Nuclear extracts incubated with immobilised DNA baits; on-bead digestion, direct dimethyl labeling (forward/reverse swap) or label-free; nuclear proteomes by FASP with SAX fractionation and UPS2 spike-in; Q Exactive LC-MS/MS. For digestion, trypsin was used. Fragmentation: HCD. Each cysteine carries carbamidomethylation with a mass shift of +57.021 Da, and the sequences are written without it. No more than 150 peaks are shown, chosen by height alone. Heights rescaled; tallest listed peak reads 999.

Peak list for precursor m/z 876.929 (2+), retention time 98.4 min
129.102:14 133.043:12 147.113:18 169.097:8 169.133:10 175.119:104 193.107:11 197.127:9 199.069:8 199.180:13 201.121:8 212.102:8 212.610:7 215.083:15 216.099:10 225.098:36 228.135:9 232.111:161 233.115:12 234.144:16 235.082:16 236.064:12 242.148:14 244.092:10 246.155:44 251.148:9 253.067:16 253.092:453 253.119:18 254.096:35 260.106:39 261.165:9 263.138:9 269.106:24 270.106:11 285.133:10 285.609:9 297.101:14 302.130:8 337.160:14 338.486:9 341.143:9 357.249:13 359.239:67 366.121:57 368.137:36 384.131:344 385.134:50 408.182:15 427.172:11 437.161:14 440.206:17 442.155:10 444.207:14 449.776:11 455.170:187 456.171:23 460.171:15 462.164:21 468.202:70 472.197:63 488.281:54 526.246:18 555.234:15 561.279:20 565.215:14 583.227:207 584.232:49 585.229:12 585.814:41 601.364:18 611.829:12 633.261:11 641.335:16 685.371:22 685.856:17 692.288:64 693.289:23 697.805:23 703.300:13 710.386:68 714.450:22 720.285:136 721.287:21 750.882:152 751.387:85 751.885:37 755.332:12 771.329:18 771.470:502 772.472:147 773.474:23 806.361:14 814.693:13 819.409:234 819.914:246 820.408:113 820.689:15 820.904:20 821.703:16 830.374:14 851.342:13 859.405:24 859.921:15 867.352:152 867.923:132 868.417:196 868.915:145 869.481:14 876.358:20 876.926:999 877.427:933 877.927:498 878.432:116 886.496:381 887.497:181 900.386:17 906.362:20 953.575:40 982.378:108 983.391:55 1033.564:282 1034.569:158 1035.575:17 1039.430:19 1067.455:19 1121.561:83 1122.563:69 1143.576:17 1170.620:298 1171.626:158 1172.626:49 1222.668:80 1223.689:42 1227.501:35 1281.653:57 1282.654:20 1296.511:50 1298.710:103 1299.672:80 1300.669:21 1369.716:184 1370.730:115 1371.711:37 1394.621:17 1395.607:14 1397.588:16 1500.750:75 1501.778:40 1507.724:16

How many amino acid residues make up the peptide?
15 residues in total.

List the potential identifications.
DHMAQHFN(deam)GLLEIAR (0.99)

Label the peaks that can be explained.
y1 (175.119), y2 (246.155), y3 (359.239), y4 (488.281), y5 (601.364), y6 (714.450), y7 (771.470), y8 (886.496), y9 (1033.564), y10 (1170.620), y10++ (585.814), y12 (1369.716), y13 (1500.750), y13++ (750.882), y14++ (819.409), b2 (253.092), b3 (384.131), b4 (455.170), b5 (583.227), b6 (720.285), b7 (867.352), b8 (982.378), b12 (1394.621), b12++ (697.805), y11-NH3 (1281.653), y11-NH3++ (641.335), b2-H2O (235.082), b3-H2O (366.121), b4-H2O (437.161), b5-H2O (565.215), a2 (225.098), a4 (427.172), a5 (555.234), a6 (692.288), precursor-H2O++ (867.923), precursor-NH3++ (868.417), precursor++ (876.926), HM internal (269.106), HF internal (285.133), AQH internal (337.160), HMAQ internal (468.202), b2 isotope (254.096), b3 isotope (385.134), b4 isotope (456.171), b5 isotope (584.232), a6 isotope (693.289), b6 isotope (721.287), y13++ isotope (751.387), y13++ 2nd isotope (751.885), y7 isotope (772.472), y7 2nd isotope (773.474), y14++ isotope (819.914), precursor-NH3++ isotope (868.915), precursor++ isotope (877.427), precursor++ 2nd isotope (877.927), precursor++ 3rd isotope (878.432), y8 isotope (887.497), y9 isotope (1034.569), y9 2nd isotope (1035.575), y10 isotope (1171.626), y10 2nd isotope (1172.626), y11-NH3 isotope (1282.654), y12 isotope (1370.730)

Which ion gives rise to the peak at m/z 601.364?
The signal at m/z 601.364 corresponds to y5, namely the last 5 residues (LEIAR), charge 1+.

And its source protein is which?
Transportin-3 (TNPO3, Q9Y5L0), residues 532 to 546.

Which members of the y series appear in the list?
y1, y2, y3, y4, y5, y6, y7, y8, y9, y10, y12, y13 and y14.